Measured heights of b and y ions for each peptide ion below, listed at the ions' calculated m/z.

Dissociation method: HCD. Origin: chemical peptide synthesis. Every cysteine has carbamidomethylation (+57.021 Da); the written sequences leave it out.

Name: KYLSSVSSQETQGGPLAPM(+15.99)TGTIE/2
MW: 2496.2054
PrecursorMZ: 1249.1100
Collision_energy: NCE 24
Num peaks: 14
405.250 2 b3+
520.261 4 y5+
678.382 6 b6+
764.349 100 y7+
835.387 17 y8+
980.505 4 b9+
1040.007 5 b20++
1045.523 8 y10+
1102.545 4 y11+
1109.547 4 b10+
1119.041 7 b22++
1159.566 9 y12+
1175.583 11 b23++
1338.654 4 b12+

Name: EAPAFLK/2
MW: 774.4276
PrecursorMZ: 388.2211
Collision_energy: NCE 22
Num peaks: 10
147.113 3 y1+
201.087 3 b2+
260.197 7 y2+
288.181 100 y5++
323.700 1 y6++
407.265 8 y3+
478.302 8 y4+
575.355 30 y5+
629.329 1 b6+
646.392 1 y6+

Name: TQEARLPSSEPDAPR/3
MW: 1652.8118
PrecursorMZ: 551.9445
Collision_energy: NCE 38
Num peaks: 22
175.119 19 y1+
230.114 22 b2+
272.172 17 y2+
278.148 22 y5++
293.651 5 b5++
343.209 100 y3+
359.156 2 b3+
458.236 23 y4+
478.228 2 y9++
555.289 76 y5+
586.294 11 b5+
648.339 21 y12++
684.331 2 y6+
699.378 5 b6+
712.860 51 y13++
771.363 8 y7+
776.889 6 y14++
858.395 10 y8+
955.448 25 y9+
970.495 2 b9+
1068.532 6 y10+
1099.538 5 b10+

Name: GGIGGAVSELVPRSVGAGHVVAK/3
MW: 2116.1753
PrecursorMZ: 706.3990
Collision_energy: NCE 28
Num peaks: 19
147.113 6 y1+
228.134 11 b3+
285.156 13 b4+
317.218 6 y3+
342.177 2 b5+
413.214 10 b6+
512.283 8 b7+
589.344 19 y12++
599.315 7 b8+
610.367 3 y6+
638.878 14 y13++
695.420 10 y14++
728.357 7 b9+
759.941 11 y15++
803.457 75 y16++
852.991 51 y17++
888.510 19 y18++
917.021 41 y19++
945.531 100 y20++

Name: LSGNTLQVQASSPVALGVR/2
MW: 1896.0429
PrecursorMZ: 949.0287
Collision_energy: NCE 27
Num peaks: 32
175.119 7 y1+
201.123 2 b2+
274.187 3 y2+
331.209 24 y3+
372.188 7 b4+
444.293 10 y4+
473.235 16 b5+
515.330 13 y5+
586.320 12 b6+
614.398 1 y6+
711.451 31 y7+
712.915 1 y14++
714.378 13 b7+
763.438 1 y15++
798.483 27 y8+
813.446 16 b8+
848.971 2 y17++
885.515 48 y9+
892.487 1 y18++
941.505 12 b9+
956.552 57 y10+
1012.542 6 b10+
1084.611 100 y11+
1099.574 3 b11+
1183.679 68 y12+
1186.606 2 b12+
1311.738 56 y13+
1382.727 1 b14+
1424.822 17 y14+
1453.765 1 b15+
1525.870 5 y15+
1566.849 2 b16+

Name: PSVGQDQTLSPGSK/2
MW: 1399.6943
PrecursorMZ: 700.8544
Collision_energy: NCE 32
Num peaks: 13
147.113 28 y1+
185.092 48 b2+
234.145 17 y2+
284.160 16 b3+
341.182 10 b4+
388.219 100 y4+
475.251 54 y5+
584.267 15 b6+
689.383 16 y7+
712.326 12 b7+
932.468 20 y9+
1117.548 43 y11+
1216.617 16 y12+

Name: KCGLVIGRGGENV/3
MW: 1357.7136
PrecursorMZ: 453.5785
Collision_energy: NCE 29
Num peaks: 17
118.086 19 y1+
232.129 4 y2+
279.657 1 b5++
289.133 6 b2+
336.199 1 b6++
346.154 3 b3+
401.214 1 y8++
442.760 3 b8++
459.238 50 b4+
471.271 1 b9++
499.782 4 b10++
558.307 73 b5+
564.303 49 b11++
621.325 100 b12++
688.337 13 y7+
801.421 5 y8+
1127.599 1 b11+

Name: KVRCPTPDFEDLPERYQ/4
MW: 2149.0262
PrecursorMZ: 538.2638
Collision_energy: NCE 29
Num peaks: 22
147.076 9 y1+
228.171 1 b2+
310.140 1 y2+
346.672 51 y5++
371.705 1 b6++
403.214 1 y6++
420.231 1 b7++
466.241 4 y3+
477.745 10 b8++
544.302 1 b4+
551.279 17 b9++
595.283 11 y4+
614.305 1 b15+++
615.800 12 b10++
641.355 1 b5+
673.314 100 b11++
692.336 69 y5+
729.856 12 b12++
742.403 5 b6+
805.420 1 y6+
920.447 1 y7+
954.483 1 b8+